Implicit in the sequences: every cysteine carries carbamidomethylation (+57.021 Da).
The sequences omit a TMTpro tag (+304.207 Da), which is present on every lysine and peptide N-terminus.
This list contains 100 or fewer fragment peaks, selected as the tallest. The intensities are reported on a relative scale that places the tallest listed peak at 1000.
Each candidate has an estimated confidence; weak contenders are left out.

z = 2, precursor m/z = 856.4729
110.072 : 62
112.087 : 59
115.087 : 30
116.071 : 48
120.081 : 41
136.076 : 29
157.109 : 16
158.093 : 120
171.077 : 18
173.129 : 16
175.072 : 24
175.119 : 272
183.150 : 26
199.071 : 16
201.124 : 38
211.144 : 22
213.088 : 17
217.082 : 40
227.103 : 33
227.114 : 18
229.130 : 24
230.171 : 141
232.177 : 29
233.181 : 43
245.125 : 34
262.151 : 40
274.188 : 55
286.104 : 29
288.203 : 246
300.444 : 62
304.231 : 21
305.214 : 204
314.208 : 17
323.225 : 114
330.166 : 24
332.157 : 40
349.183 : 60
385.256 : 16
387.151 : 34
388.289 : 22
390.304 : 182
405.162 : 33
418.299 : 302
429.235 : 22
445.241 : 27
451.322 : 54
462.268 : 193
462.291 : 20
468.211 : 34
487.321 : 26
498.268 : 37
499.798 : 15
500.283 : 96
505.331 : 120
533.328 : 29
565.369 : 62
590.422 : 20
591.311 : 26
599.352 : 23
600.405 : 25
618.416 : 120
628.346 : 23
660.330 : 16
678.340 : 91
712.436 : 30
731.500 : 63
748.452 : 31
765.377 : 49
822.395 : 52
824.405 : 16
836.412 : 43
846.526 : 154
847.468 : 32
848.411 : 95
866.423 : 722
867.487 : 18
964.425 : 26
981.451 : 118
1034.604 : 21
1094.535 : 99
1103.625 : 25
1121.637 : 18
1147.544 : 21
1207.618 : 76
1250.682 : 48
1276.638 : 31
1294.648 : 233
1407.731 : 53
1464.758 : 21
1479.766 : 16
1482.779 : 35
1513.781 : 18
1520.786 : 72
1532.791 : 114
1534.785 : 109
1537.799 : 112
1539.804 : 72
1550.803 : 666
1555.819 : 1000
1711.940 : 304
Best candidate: LSLLDTSSEISSR (0.99)
PTMs: only the fixed ones
Monoisotopic mass: 1710.9324 Da
Matched intensity: 52%
Bond coverage: 12 of 12
Protein: Isoform 6 of Titin (TTN, Q8WZ42-6)
Residues: 3718-3730
Order taken from the database: none
Marked peaks:
175.119  y1
262.151  y2
349.183  y3
462.268  y4
591.311  y5
678.340  y6
765.377  y7
866.423  y8
981.451  y9
1094.535  y10
1207.618  y11
1294.648  y12
418.299  b1
505.331  b2
618.416  b3
731.500  b4
846.526  b5
1034.604  b7
1121.637  b8
1250.682  b9
157.109  y1-H2O
158.093  y1-NH3
245.125  y2-NH3
332.157  y3-NH3
445.241  y4-NH3
660.330  y6-H2O
848.411  y8-H2O
964.425  y9-NH3
1276.638  y12-H2O
487.321  b2-H2O
600.405  b3-H2O
1103.625  b8-H2O
390.304  a1
590.422  a3
847.468  precursor-H2O 2+
1711.940  precursor
173.129  SL-CO internal
175.072  SS internal
199.071  DT-H2O internal
201.124  SL internal
217.082  DT internal
314.208  SLL internal
330.166  LDT internal
405.162  TSSE internal
429.235  SLLD internal
112.087  immonium R-NH3
305.214  intact tag

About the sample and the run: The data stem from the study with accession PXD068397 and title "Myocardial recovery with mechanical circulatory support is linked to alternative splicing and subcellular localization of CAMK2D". Organism: Homo sapiens. Enzyme used for proteolysis: trypsin. Spectra from Q Exactive HF-X. The software merged each recognised isotope cluster into one peak at charge 1.